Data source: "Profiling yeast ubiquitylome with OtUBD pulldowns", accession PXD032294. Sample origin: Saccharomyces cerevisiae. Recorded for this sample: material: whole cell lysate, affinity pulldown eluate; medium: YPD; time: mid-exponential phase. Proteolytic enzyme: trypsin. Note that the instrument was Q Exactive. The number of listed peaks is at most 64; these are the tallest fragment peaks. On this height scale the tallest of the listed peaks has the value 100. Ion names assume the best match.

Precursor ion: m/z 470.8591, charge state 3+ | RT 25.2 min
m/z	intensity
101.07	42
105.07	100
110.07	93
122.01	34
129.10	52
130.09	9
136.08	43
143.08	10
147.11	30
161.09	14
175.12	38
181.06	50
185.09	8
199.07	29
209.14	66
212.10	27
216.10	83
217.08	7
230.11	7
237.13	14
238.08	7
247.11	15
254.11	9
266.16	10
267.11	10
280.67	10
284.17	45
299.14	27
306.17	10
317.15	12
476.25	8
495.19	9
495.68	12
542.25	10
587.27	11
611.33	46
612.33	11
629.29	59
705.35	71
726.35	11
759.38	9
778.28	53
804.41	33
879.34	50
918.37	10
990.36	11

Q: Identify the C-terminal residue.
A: The residue is lysine (K).

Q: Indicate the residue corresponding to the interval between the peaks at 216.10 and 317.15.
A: The step is 101.05; threonine (T) has residue mass 101.05 and matches it.

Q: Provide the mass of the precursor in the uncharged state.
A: Computed: 1409.555 Da. Method: (m/z − 1.00728) × 3.

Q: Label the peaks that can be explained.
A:
101.07 → Imm-Q
110.07 → Imm-H
129.10 → y1-H2O
130.09 → y1-NH3
147.11 → y1
199.07 → b2-NH3
212.10 → QT-H2O internal
216.10 → b2
217.08 → SE internal
230.11 → QT internal
266.16 → y2-H2O
267.11 → EH internal
284.17 → y2
299.14 → b3-H2O
317.15 → b3
495.19 → y8-H2O++
495.68 → y8-NH3++
542.25 → y4
629.29 → y5
778.28 → y6
879.34 → y7
990.36 → y8-NH3

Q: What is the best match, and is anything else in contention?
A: SQTSQTC[Methylthio]SEEHK (99%)

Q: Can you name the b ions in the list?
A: b2 and b3.

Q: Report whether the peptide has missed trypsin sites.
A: Zero missed sites.